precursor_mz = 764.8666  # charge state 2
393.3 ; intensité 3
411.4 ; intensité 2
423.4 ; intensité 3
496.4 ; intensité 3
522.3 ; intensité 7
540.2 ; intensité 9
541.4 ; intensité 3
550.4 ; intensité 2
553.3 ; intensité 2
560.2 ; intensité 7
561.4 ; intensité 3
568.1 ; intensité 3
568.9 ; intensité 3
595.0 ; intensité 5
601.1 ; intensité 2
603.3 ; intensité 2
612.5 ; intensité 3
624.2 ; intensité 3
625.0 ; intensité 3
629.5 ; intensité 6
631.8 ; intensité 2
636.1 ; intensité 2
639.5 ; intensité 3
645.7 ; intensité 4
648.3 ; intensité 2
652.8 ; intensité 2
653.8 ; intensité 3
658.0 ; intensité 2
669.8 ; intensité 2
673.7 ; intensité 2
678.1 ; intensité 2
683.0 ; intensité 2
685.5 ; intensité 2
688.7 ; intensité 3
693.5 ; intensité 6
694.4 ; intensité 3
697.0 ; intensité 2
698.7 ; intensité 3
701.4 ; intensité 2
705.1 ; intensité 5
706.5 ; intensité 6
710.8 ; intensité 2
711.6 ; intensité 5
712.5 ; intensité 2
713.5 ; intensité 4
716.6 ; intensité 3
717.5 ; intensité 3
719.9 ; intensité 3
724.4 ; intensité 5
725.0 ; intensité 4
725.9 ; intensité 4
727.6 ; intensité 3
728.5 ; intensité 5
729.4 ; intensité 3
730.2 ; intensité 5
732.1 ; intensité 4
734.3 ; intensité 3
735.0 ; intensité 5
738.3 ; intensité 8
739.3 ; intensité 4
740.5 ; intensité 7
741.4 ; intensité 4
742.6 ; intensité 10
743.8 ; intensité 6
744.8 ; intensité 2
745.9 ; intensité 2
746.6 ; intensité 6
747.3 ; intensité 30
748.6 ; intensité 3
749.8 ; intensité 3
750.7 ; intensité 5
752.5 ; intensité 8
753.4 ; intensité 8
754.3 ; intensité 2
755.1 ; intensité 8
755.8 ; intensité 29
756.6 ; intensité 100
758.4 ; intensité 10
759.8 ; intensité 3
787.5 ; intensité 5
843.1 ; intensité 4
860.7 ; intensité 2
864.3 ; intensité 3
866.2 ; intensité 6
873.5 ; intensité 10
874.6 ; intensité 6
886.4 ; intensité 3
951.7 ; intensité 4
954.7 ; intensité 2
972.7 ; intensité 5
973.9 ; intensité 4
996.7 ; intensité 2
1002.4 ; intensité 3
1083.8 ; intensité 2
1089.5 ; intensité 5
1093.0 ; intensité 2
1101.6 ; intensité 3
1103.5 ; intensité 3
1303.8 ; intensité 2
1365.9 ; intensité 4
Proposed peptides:
1. QPTTEVDPTHFEK, near certain
Mods: none
Formula: C67H101N17O24
Precursor mass error: -1.2 ppm
Intensity explained: 19%
Source protein: Tyrosine-protein kinase JAK1 (Jak1, P52332)
Location: 859-871
Protein's organism: Mus musculus
Order not fixed by the main ion series: Q1-T4, E5-V6, P8-T9, F11-K13
Peak identities: 755.8 = prec-H2O++, 758.4 = y6+, 873.5 = y7+, 540.2 = b5-NH3+, 753.4 = b7-H2O+, 740.5 = y6-H2O+, 560.2 = y4+, 874.6 = y7+ M+1, 1089.5 = b10-NH3+, 561.4 = y4+ M+1, 423.4 = y3+, 1101.6 = y9+, 411.4 = b4-NH3+

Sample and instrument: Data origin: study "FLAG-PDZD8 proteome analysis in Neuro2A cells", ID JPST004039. The material is from Mus musculus. The sample: strain: Neuro2A; material: cells; extract: anti-FLAG immunoprecipitate. Proteins were proteolysed with trypsin. Instrument for these spectra: LTQ Orbitrap. Expect fragment mass errors of up to 0.5 m/z.